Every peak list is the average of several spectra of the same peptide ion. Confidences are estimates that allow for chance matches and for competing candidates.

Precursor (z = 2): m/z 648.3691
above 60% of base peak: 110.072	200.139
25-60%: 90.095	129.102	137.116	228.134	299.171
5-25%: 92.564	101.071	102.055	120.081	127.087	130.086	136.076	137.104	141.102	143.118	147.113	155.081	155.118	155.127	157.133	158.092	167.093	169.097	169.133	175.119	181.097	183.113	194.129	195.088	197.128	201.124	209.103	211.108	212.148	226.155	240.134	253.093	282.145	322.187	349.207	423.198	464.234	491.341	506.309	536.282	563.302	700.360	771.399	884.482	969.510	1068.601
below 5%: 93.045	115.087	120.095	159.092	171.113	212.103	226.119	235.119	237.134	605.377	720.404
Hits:
1) NIAIIAHVDHGK[Label:13C(6)15N(2)] 0.99
Modified residues: a heavy SILAC label on K12
Molecular formula: C51[13C]6H94N16[15N]2O16
Theoretical neutral mass: 1294.7237 Da
Backbone bonds with an ion: 10 of 11
Protein: Large ribosomal subunit assembly factor BipA (bipA, P0DTT0)
Protein positions: 7-18
Order not fixed by the main ion series: N1-I2
Peak annotations: 110.07: H immonium; 137.12: y1-H2O; 155.13: y1; 167.09: internal HG-CO; 195.09: internal HG; 200.14: a2; 209.10: internal AH; 211.11: b2-NH3; 212.15: y2; 228.13: b2; 237.13: internal HV; 253.09: internal DH; 282.15: b3-NH3; 299.17: b3; 322.19: internal IAH; 349.21: y3; 423.20: internal AHVD; 464.23: y4; 563.30: y5; 700.36: y6; 771.40: y7; 884.48: y8; 1068.60: y10

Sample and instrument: The sample is from Escherichia coli. The data were collected using HCD fragmentation.